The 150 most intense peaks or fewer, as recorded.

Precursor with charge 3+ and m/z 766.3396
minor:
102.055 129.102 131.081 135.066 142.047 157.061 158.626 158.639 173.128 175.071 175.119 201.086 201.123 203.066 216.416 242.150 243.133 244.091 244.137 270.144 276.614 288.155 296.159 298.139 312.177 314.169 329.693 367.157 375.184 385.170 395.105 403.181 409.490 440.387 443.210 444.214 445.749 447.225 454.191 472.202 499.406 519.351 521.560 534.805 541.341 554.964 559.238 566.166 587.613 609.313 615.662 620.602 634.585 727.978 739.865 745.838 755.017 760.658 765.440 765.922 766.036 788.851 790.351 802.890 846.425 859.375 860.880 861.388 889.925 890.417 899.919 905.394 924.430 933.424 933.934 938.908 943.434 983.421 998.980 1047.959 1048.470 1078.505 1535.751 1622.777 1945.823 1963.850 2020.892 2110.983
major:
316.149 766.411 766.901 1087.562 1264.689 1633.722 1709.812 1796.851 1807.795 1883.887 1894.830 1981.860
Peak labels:
- immonium E, 102.055
- int. LS-28, 173.128
- a2, 175.071
- y1, 175.119
- int. LS, 201.123
- b2, 203.066
- int. LE, 243.133
- int. LE+i, 244.137
- a3, 288.155
- b3-18, 298.139
- y2, 312.177
- b3, 316.149
- a4, 375.184
- b4-18, 385.170
- b4, 403.181
- b5-18, 472.202
- b6-18, 559.238
- y14-98^2, 739.865
- prec-17^3, 760.658
- y14^2, 788.851
- y16^2, 860.880
- y16^2+i, 861.388
- y18-18^2, 938.908
- y20-98^2, 998.980
- y20^2, 1047.959
- y20^2+i, 1048.470
- y10-98, 1078.505
- y15-98, 1535.751
- y16-98, 1622.777
- y15, 1633.722
- y17-98, 1709.812
- y18-98, 1796.851
- y17, 1807.795
- y19-98, 1883.887
- y18, 1894.830
- y19-18, 1963.850
- y19, 1981.860
What it could be:
* SDLSSSSGSLSLS(+79.97)HGSSSLEHR (less likely)
* SDLSSSSGSLSLSHGSSS(+79.97)LEHR (less likely)
* SDLSSSSGSLSLSHGSS(+79.97)SLEHR (less likely)
* SDLSSSSGSLSLSHGS(+79.97)SSLEHR (less likely)
Localization is not certain.

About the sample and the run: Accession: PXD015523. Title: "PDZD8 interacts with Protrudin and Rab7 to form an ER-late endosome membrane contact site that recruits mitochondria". The origin of the sample is Homo sapiens. Experimental condition: strain: HCT116; material: cells; treatment: DSP crosslinking; extract: immunoprecipitation, on-bead tryptic digest. Proteolytic enzyme: trypsin. The instrument in this experiment was Q Exactive Plus. Note that fragments of known charge are reported as if singly charged.